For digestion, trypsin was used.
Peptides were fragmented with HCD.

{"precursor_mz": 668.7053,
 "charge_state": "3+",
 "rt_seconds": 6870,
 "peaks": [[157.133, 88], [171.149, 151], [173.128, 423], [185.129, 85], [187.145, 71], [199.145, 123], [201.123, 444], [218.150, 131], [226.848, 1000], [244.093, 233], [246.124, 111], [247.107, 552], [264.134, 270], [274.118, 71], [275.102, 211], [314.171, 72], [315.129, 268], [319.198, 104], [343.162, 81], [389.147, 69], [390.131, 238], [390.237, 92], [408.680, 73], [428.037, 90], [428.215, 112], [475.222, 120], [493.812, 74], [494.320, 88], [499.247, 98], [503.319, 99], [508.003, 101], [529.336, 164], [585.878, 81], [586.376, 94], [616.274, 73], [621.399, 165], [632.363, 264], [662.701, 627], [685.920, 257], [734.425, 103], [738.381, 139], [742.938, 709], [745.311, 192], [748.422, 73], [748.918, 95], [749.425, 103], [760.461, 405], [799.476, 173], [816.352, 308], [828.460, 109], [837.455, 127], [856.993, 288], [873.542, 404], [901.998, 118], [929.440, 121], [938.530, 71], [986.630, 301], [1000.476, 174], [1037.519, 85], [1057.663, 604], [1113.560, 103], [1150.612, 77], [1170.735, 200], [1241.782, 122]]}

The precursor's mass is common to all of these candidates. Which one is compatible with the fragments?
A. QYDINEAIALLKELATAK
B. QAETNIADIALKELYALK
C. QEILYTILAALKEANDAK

Which one? A, QYDINEAIALLKELATAK. b and y ions that find a matching peak: 20 for A, 2 for B and 2 for C.

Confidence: 0.99
Peak assignments: y14²⁺ (742.938), parent-H2O³⁺ (662.701), y10 (1057.663), y2-NH3 (201.123), y7 (760.461), y8 (873.542), b7-H2O (816.352), y9 (986.630), y16²⁺ (856.993), a2 (264.134), internal NEA (315.129), y6 (632.363), y13²⁺ (685.920), b3-NH3 (390.131), internal NE (244.093), b2-NH3 (275.102), y11 (1170.735), b6-H2O (745.311), b9-H2O (1000.476), y15²⁺ (799.476), y12²⁺ (621.399), y10²⁺ (529.336), y2 (218.150), y12 (1241.782), b8-H2O (929.440), internal INEA (428.215), y3 (319.198), y14-NH3²⁺ (734.425), b10-H2O (1113.560), y5 (503.319), y11²⁺+i (586.376), y4 (390.237), internal AI-CO (157.133), internal AI (185.129), y11²⁺ (585.878), internal DIN (343.162), y9²⁺ (493.812), b5-H2O (616.274), internal EAI (314.171), y17²⁺ (938.530), b2-H2O (274.118), b3-H2O (389.147)